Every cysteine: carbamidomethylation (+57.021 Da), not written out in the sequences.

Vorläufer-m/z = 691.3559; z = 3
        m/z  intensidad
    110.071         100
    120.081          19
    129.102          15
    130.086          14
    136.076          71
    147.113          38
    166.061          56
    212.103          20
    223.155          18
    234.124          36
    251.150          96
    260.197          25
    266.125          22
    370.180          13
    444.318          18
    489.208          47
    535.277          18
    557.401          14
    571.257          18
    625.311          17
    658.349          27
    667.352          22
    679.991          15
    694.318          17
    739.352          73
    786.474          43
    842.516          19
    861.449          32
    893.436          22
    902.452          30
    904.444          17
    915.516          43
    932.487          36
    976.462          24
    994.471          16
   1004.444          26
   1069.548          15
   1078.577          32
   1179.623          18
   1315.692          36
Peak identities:
| m/z | ion |
|---|---|
| 110.071 | H immonium |
| 129.102 | y1-H2O |
| 130.086 | y1-NH3 |
| 136.076 | Y immonium |
| 147.113 | y1 |
| 212.103 | internal PN |
| 223.155 | a2 |
| 251.150 | b2 |
| 260.197 | y2 |
| 370.180 | b6++ |
| 444.318 | y4 |
| 489.208 | internal PNYN |
| 557.401 | y5 |
| 625.311 | b5 |
| 658.349 | y12-H2O++ |
| 667.352 | y12++ |
| 739.352 | b6 |
| 786.474 | y7 |
| 902.452 | y16-H2O++ |
| 915.516 | y8 |
| 976.462 | b9-H2O |
| 994.471 | b9 |
| 1078.577 | y9 |
| 1179.623 | y10 |
| 1315.692 | y12-H2O |
Top hit: IHPNYNPGTYENDIALLK
Probability: 99%
Theoretical neutral mass: 2071.0375 Da; Error: +4.1 ppm; Share of listed intensity explained: 70%; Backbone bonds with an ion: 11 of 17; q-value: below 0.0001; Observed mass: 2071.046 Da
Probably mixed in: HQEVAEYFHAGLENMGLK, charge 3, m/z 691.66; its peaks: b2 266.125, b6 694.318, y8 861.449, y9 932.487, b8 1004.444, y10 1069.548

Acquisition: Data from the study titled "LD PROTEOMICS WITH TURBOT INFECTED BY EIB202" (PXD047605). Sample from Scophthalmus maximus. Sample conditions: material: liver lipid droplets; time: 48 hours post-injection; treatment: PBS injection (control). Proteolysis: trypsin. Mass spectrometer Q Exactive HF, fragmentation HCD.